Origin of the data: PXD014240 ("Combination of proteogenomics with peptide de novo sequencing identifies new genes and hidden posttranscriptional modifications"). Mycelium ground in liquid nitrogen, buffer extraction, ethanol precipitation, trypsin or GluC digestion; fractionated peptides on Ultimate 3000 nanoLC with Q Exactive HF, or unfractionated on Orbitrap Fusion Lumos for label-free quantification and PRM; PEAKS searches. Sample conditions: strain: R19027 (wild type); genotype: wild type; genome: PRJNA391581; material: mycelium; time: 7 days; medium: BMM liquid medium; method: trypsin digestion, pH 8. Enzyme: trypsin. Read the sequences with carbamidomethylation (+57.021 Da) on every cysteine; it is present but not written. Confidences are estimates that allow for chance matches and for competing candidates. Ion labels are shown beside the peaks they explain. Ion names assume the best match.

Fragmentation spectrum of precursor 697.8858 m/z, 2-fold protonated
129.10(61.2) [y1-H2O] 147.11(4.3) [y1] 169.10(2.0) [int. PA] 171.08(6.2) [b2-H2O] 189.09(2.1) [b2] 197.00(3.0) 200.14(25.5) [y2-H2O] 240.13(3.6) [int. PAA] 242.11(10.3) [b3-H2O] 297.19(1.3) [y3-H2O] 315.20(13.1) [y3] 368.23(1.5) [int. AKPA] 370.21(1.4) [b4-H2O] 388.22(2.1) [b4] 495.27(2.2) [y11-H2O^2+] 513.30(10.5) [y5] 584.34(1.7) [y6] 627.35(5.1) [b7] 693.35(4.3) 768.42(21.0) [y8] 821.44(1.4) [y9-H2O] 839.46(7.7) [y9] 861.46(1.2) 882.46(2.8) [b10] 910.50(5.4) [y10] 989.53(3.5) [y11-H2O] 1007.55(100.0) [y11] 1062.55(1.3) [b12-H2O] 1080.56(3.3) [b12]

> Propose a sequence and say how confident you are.
STAKPAAPSAPTPAK 0.99

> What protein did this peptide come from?
SGT1 protein (SMACR_03192, A0A8S9A196), residues 363 to 377.